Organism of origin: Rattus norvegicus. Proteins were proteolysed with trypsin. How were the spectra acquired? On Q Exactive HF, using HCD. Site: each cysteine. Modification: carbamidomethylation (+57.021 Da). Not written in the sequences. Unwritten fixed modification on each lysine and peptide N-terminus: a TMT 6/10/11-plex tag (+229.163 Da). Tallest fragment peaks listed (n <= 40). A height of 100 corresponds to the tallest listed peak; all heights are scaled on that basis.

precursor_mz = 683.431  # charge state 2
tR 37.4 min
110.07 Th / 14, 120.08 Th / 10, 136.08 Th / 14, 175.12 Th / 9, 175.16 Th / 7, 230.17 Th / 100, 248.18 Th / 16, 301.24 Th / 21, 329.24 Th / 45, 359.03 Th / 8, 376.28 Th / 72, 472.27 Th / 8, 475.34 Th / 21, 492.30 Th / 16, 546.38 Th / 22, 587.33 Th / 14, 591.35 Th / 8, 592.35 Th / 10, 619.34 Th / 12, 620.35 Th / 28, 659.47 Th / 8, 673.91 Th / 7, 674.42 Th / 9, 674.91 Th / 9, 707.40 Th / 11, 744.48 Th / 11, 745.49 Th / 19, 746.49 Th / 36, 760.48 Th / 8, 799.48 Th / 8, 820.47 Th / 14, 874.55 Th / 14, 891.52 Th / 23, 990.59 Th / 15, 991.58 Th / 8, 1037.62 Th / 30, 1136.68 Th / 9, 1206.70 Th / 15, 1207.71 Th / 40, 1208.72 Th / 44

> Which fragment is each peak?
y1 +K at 376.28, y2 +V at 475.34, y3 +A at 546.38, y4 +L at 659.47, y5 +S at 746.49, y6 +Q at 874.55, y7 +Y at 1037.62, b1 +V at 329.24, b2 +Y at 492.30, b3 +Q at 620.35, b4 +S at 707.40, b5 +L at 820.47, b6 +A at 891.52, b7 +V at 990.59, a1 at 301.24, prec-H2O++ at 674.42, prec-NH3++ at 674.91, Imm-Y at 136.08, whole tag at 230.17

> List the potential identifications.
VYQSLAVK
Probability correct: 99%

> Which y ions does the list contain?
y1, y2, y3, y4, y5, y6 and y7.

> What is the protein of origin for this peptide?
Antigen peptide transporter 1 (Tap1, P36370), residues 325 to 332; the same sequence is also encoded elsewhere (other genes: 1).